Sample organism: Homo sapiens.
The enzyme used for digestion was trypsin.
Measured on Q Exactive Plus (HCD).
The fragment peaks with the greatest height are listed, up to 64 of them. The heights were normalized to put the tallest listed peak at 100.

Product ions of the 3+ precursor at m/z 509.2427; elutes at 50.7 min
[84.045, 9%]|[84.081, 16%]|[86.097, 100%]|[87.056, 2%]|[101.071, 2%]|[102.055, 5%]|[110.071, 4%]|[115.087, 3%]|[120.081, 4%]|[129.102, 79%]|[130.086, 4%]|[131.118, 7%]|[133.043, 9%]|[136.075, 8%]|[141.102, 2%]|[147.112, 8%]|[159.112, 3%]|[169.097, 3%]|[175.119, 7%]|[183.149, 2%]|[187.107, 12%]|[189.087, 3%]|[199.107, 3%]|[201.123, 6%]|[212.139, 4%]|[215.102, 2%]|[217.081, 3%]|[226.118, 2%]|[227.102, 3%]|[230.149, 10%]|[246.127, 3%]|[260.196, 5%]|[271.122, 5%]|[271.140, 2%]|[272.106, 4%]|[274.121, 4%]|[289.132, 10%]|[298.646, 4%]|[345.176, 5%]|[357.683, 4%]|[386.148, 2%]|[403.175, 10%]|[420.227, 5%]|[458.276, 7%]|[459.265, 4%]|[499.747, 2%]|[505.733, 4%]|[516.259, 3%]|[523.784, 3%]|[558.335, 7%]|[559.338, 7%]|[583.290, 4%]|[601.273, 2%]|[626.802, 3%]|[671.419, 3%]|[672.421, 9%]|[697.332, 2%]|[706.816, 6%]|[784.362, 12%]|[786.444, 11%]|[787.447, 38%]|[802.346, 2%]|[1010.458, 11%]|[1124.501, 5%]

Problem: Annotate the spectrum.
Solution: 147.112 -> y1; 260.196 -> y2; 420.227 -> y3; 583.290 -> y4; 697.332 -> y5; 784.362 -> y6; 1010.458 -> y8; 505.733 -> y8++; 1124.501 -> y9; 626.802 -> y10++; 706.816 -> y11++; 274.121 -> b2; 516.259 -> b4; 129.102 -> y1-H2O; 130.086 -> y1-NH3; 298.646 -> b5-NH3++; 246.127 -> a2; 403.175 -> int C[+57.0215]KN; 84.045 -> immonium E-H2O; 84.081 -> immonium K-NH3; 86.097 -> immonium L/I; 87.056 -> immonium N; 102.055 -> immonium E; 133.043 -> immonium C(cam); 136.075 -> immonium Y

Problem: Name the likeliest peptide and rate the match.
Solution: IC[+57.0215]KNPESNYC[+57.0215]LK
Chance of being right: 99%
Close rivals: none in contention

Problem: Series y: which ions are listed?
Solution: y1, y2, y3, y4, y5, y6, y8, y9, y10 and y11.

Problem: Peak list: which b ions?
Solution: b2 and b4.

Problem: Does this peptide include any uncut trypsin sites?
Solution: The enzyme failed to cut after K3, giving a count of 1.